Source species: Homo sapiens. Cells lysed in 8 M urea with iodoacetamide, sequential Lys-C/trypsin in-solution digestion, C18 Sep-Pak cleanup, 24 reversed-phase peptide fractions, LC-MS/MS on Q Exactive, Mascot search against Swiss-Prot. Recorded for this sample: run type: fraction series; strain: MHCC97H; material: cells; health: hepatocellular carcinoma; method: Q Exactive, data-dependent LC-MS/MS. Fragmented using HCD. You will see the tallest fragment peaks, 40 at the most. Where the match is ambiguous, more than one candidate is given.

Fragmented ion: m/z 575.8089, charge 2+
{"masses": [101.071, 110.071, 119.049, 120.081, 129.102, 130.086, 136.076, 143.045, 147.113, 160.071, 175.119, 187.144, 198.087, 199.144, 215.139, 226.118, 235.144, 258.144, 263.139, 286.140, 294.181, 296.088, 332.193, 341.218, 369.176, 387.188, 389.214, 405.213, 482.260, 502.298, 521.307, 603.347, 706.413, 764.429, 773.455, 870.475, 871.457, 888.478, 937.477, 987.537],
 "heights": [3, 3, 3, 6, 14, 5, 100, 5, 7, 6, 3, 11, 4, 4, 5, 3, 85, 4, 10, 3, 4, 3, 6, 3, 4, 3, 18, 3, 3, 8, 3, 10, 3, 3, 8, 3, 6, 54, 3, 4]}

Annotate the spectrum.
{"147.11": "y1", "332.19": "y3", "389.21": "y4", "502.30": "y5", "603.35": "y6", "773.46": "y8", "888.48": "y9", "987.54": "y10", "263.14": "b2", "129.10": "y1-H2O", "130.09": "y1-NH3", "258.14": "y2-NH3", "870.48": "y9-H2O", "871.46": "y9-NH3", "235.14": "a2", "187.14": "internal-LT-CO", "215.14": "internal-LT", "286.14": "internal-N(+0.98)GL", "387.19": "internal-N(+0.98)GLT", "101.07": "immonium Q", "136.08": "immonium Y"}

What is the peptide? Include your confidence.
YVN(+0.98)GLTLGGQK, 0.99